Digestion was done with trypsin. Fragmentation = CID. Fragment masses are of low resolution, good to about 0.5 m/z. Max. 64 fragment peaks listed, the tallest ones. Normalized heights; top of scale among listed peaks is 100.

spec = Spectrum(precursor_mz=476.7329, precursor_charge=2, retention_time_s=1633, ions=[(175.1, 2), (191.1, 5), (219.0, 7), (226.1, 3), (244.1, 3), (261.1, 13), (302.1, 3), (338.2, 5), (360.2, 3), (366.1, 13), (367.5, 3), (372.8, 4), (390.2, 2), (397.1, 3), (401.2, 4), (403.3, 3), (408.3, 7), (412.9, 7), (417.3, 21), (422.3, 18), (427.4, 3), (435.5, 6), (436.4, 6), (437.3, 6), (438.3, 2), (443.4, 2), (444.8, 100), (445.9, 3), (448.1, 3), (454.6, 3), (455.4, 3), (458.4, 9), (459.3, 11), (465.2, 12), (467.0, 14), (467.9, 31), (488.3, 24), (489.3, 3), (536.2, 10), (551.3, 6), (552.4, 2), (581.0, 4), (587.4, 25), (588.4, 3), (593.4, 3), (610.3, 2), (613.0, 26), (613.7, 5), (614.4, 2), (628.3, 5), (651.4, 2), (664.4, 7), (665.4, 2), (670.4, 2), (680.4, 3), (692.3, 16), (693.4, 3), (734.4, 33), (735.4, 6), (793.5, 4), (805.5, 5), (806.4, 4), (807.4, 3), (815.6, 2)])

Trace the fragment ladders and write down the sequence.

Taking the precursor at m/z 476.7329 with its charge of 2+, we get a neutral mass of 951.451 Da.

y fragments, read from the C-terminus, starting with one water and one proton (19.018):
y2 261.1: +242.1 = a gap consistent with E + L/I, or K/Q + N
y3 360.2: +99.1 = V
y4 417.3: +57.1 = G
y5 488.3: +71.0 = A
y6 587.4: +99.1 = V
y7 734.4: +147.0 = a gap consistent with F, or M(+15.99)
y8 805.5: +71.1 = A
Remainder from the last y ion to MH+: 147.0 = a gap consistent with F, or M(+15.99)

b series, reading in from the N-terminus, initial value a proton (1.007):
b2 219.0: +218.0 = a gap consistent with A + F, or A + M(+15.99), or C + D, or M + S
b3 366.1: +147.1 = a gap consistent with F, or M(+15.99)
b4 465.2: +99.1 = V
b5 536.2: +71.0 = A
b6 593.4: +57.2 = G
b7 692.3: +98.9 = V
Final b -> MH+ less water: 242.1 = a gap consistent with E + L/I, or K/Q + N

That gives {147.0}A{147.1}VAGV{242.1}; these steps do not settle the rest.

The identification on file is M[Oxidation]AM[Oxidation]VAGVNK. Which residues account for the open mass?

M[Oxidation] accounts for the 147.0 gap (calc. 147.035).
M[Oxidation] accounts for the 147.1 gap (calc. 147.035).
NK accounts for the 242.1 gap (calc. 242.138).
Whole peptide: calculated 951.452 Da, measured 951.451.

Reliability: 0.99
Fragment matches: a2 at 191.1, b2 at 219.0, y2 at 261.1, a3 at 338.2, y3 at 360.2, b3 at 366.1, y4 at 417.3, a4 at 437.3, b4 at 465.2, precursor-H2O++ at 467.9, y5 at 488.3, y5 isotope at 489.3, b5 at 536.2, y6 at 587.4, y6 isotope at 588.4, b6 at 593.4, b7 at 692.3, b7 isotope at 693.4, y7 at 734.4, y7 isotope at 735.4, y8 at 805.5